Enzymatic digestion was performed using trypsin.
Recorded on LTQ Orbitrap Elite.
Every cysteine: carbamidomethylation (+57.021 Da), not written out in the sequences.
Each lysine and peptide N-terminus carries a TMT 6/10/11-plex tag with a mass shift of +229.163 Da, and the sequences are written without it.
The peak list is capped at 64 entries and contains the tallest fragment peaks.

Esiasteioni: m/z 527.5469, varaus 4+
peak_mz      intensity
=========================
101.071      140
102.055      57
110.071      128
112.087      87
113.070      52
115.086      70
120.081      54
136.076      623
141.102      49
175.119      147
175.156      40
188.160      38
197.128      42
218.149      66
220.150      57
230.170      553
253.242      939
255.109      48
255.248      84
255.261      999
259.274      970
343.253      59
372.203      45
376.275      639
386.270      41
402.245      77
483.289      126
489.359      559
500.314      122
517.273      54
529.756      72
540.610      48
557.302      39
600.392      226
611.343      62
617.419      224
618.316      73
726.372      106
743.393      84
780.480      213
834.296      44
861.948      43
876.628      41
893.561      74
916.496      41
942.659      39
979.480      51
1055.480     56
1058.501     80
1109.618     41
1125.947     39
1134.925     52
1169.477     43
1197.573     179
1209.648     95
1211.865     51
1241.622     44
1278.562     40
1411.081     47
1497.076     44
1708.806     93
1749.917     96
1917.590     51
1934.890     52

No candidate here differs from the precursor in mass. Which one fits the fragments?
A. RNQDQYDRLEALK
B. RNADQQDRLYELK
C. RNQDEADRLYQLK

RNQDEADRLYQLK, choice C.

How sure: very strong
Matched peaks: 101.071 (imm. Q); 102.055 (imm. E); 112.087 (imm. R-NH3); 136.076 (imm. Y); 230.170 (intact tag); 372.203 (b4(2+)); 376.275 (y1); 386.270 (b1); 483.289 (b2-NH3); 489.359 (y2); 500.314 (b2); 529.756 (b7(2+)); 600.392 (y3-NH3); 611.343 (b3-NH3); 617.419 (y3); 726.372 (b4-NH3); 743.393 (b4); 780.480 (y4); 893.561 (y5); 1058.501 (b7); 1197.573 (b8-NH3)